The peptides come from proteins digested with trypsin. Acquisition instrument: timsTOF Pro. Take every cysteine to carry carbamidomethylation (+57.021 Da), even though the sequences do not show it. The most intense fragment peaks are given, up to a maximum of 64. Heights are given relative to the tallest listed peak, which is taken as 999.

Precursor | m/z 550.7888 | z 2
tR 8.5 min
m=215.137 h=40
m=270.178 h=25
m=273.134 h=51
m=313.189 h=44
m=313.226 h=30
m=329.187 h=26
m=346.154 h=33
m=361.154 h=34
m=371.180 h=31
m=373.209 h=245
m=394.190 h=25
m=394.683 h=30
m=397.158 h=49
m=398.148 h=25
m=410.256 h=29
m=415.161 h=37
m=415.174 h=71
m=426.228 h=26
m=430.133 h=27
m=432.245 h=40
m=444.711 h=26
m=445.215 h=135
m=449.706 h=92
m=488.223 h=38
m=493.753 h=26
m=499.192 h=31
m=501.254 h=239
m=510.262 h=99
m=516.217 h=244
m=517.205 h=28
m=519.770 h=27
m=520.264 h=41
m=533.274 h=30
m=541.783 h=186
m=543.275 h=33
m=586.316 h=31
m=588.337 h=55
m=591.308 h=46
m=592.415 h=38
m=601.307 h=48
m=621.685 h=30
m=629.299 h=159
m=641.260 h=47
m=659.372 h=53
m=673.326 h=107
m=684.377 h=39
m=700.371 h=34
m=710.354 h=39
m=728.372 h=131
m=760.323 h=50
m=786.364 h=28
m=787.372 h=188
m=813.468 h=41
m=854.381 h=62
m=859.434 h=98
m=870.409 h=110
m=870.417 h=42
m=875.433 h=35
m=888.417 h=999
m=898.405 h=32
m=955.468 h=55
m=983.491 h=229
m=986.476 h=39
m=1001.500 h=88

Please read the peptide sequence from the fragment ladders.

In neutral form, the 2+ precursor at m/z 550.7888 has a mass of 1099.563 Da.

y ladder as read from the C-terminus, with water plus a proton (19.018) as the base:
y(n) 373.209: +354.191 = a gap, left open
y(n) 510.262: +137.053 = H
y(n) 673.326: +163.064 = Y
y(n) 787.372: +114.046 = N
y(n) 888.417: +101.045 = T
y(n) 1001.500: +113.083 = L/I
The gap from the last y ion to the whole peptide (MH+) is 99.07, which corresponds to V

b ions in order from the N-terminus, measured from a proton (1.007):
b(n) 591.308: +590.301 = a gap, left open
b(n) 728.372: +137.064 = H
Spacing between the final b ion and MH+ minus water: 354.19 = a gap, left open

Result: VLTNYH<gap 354.191>, incomplete where a mass is shown. Mass does not tell L from I, so L stands for either.

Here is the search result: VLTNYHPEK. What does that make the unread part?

354.191 = PEK (calculated 354.190)
Peptide mass: 1099.566 Da (calculated).

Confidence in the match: 99%
Explained peaks: y7 (888.42) | y3 (373.21) | int TNYH (516.22) | y8 2+ (501.25) | y8-H2O (983.49) | y6 (787.37) | precursor-H2O 2+ (541.78) | b6 (728.37) | y7-H2O (870.41) | y5 (673.33) | y4 (510.26) | y8 (1001.50) | int NYH (415.17) | b5 (591.31) | int LT (215.14) | b6-H2O (710.35) | a6 (700.37) | y7 2+ (444.71) | y6 2+ (394.19)